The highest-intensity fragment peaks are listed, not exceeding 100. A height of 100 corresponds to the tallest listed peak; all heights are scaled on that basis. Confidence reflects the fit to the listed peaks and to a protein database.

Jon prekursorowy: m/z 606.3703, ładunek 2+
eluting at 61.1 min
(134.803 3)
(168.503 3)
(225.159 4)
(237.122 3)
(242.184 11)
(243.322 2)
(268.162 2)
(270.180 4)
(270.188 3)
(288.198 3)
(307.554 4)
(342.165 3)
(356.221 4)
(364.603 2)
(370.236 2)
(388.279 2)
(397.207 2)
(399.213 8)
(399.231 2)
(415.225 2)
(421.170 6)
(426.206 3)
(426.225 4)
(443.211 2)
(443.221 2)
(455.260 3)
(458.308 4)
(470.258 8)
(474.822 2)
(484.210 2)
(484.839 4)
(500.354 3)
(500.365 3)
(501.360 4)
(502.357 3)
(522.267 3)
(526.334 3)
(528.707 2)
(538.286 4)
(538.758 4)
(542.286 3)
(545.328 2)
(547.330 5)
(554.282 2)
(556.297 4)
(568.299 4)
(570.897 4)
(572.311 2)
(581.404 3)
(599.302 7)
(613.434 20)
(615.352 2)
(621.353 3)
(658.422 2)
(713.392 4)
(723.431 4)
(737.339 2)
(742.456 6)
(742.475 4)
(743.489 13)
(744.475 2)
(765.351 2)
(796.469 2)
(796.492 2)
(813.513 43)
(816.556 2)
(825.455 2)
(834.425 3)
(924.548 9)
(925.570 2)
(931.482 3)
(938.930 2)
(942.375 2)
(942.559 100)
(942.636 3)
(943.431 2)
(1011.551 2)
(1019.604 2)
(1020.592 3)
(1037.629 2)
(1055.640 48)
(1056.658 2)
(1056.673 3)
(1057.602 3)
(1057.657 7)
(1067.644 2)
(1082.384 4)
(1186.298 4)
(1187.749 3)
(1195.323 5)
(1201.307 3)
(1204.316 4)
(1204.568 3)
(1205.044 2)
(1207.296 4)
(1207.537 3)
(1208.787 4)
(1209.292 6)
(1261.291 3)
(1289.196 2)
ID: (cam)-VLEAELLVLR [90%]
PTMs: carbamidomethylation on the N-terminus
Chemical formula: C55H98N14O16
Calculated monoisotopic mass: 1210.7285 Da
Share of listed intensity explained: 50%
Cleavages seen: 8 of 9
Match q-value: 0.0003
Source protein: Neurofilament light polypeptide (NEFL, P07196)
Measured neutral mass: 1210.726 Da
Matched peaks: y2 288.198; y4 500.354; y5 613.434; y6 742.475; y7 813.513; y8 942.559; y9 1055.640; b2 270.180; b3 399.231; b4 470.258; b5 599.302; b8 924.548; b9 1037.629; y7-NH3 796.492; b9-H2O 1019.604; a2 242.184; int(LEAE) 443.211

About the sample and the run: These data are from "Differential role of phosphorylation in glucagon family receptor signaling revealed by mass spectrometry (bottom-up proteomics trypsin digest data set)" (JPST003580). Sample origin: Homo sapiens. The study asks which C-terminal tail residues of glucagon-family class B1 GPCRs (GCGR, GIPR, GLP-1R) become phosphorylated after agonist stimulation. In this bottom-up dataset, HEK293-derived cells transiently expressing FLAG-tagged GCGR or GIPR were stimulated for 10 min with 1 µM native peptide agonist or DMSO vehicle. In a further GCGR experiment, cells were treated with a biotinylated agonist or antagonist and the receptor was enriched on streptavidin. Receptors were immunoprecipitated or enriched and digested with trypsin for phosphopeptide quantification. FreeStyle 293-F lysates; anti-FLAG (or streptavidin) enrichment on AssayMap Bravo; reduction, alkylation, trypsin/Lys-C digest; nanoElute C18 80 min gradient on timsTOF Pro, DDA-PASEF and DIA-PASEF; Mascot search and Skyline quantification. The sample: strain: FreeStyle 293-F; material: cells; treatment: vehicle (DMSO); time: 10 min. Protease for the digest: trypsin.